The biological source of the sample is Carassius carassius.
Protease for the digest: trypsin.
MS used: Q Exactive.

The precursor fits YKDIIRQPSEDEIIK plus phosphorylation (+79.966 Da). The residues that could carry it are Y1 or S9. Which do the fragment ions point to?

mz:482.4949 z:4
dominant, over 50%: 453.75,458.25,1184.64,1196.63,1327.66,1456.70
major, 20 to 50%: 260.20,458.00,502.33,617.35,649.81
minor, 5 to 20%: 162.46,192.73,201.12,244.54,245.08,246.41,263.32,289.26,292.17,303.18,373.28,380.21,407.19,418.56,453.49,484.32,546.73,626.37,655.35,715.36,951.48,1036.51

The modification is placed on S9, which gives YKDIIRQPS[Phospho]EDEIIK. Localization to S9 is in line with b(2) at 292.17 and b(3) at 407.19; localization to Y1 is not.

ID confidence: 99%
Peak annotations: [(245.08, "int. ED"), (260.20, "y(2)"), (292.17, "b(2)"), (373.28, "y(3)"), (407.19, "b(3)"), (458.00, "parent-H3PO4⁴⁺"), (484.32, "y(4)-H2O"), (502.33, "y(4)"), (617.35, "y(5)"), (655.35, "y(11)-H3PO4²⁺"), (1196.63, "y(10)-H3PO4"), (1327.66, "b(11)-H3PO4"), (1456.70, "b(12)-H3PO4")]